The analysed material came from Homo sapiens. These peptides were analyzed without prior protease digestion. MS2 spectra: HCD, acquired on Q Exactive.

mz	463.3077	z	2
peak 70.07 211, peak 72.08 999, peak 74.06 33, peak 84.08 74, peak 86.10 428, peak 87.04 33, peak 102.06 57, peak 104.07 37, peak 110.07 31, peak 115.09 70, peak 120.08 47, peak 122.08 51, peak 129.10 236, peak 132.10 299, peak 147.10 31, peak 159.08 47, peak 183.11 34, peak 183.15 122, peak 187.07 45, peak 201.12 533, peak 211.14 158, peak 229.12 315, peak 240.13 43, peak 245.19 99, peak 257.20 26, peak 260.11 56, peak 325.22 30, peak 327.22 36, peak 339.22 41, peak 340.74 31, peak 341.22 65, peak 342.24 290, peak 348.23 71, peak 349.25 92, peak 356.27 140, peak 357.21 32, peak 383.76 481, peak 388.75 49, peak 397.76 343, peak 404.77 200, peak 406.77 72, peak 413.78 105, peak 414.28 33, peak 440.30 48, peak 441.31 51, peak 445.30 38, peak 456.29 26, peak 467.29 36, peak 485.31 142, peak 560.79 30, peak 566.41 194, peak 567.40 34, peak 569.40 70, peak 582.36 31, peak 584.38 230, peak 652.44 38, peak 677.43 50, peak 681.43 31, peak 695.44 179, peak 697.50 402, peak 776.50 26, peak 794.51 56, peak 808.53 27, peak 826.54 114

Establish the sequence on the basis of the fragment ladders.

The neutral mass of the precursor (m/z 463.3077, 2+) is 924.601 Da.

Start at 19.018 (water plus a proton) and follow the y series from the C-terminus:
y1 132.10: +113.08 = L/I
y2 245.19: +113.09 = L/I
y3 342.24: +97.05 = P
y4 441.31: +99.07 = V
y5 569.40: +128.09 = K
y6 697.50: +128.10 = K
y7 826.54: +129.04 = E
Between the last y ion and the whole peptide (MH+): 99.07 = V

The b series is read from the N-terminus and starts from a proton (1.007):
b2 229.12: +228.11 = tentatively D + L/I, or E + V, or M + P, order unknown
b3 357.21: +128.09 = K
b4 485.31: +128.10 = K
b5 584.38: +99.07 = V
b6 681.43: +97.05 = P
b7 794.51: +113.08 = L/I
The last b ion falls 113.09 short of MH+ minus water, which corresponds to L/I

Assigned peptide VEKKVPLL, theoretical mass 924.601 Da. These steps cannot tell L from I.

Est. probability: 99%
Annotated peaks:
mz,ion
70.07,imm(P)
72.08,imm(V)
84.08,imm(K-NH3)
86.10,imm(L/I)
102.06,imm(E)
132.10,y1
183.15,int PL-CO
201.12,a2
211.14,int PL
229.12,b2
245.19,y2
257.20,int KK
325.22,int KVP
340.74,y6-NH3 2+
341.22,b6 2+
342.24,y3
349.25,y6 2+
356.27,int KKV
357.21,b3
388.75,b7-H2O 2+
397.76,b7 2+
404.77,y7-H2O 2+
441.31,y4
485.31,b4
569.40,y5
584.38,b5
681.43,b6
697.50,y6
776.50,b7-H2O
794.51,b7
808.53,y7-H2O
826.54,y7